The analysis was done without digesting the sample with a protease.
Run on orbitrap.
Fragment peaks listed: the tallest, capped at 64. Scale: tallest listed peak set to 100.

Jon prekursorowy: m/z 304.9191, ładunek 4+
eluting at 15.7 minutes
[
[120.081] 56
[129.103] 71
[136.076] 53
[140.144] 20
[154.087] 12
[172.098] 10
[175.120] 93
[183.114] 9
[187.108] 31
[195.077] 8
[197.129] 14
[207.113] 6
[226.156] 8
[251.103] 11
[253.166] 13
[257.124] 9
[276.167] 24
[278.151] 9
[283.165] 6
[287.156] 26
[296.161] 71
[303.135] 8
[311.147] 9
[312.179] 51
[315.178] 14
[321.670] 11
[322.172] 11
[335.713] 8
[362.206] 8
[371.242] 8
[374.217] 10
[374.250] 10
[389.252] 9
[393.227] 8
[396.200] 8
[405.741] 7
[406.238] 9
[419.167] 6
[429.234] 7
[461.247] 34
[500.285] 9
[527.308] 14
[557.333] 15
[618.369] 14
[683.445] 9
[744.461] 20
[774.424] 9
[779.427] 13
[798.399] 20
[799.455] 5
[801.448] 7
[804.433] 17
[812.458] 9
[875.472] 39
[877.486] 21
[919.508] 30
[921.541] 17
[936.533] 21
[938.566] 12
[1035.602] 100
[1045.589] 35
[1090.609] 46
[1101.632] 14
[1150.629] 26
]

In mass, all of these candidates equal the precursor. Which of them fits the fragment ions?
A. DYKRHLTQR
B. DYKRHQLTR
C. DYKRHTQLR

The answer is B, DYKRHQLTR. Matched b and y ions: 4 for A, 6 for B and 4 for C.

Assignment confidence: almost certain
Fragment ions: 136.08 immonium Y, 175.12 y1, 251.10 a2, 276.17 y2, 371.24 y3-H2O, 389.25 y3, 405.74 y6(2+), 500.29 y4-NH3, 921.54 y7-NH3, 938.57 y7, 1101.63 y8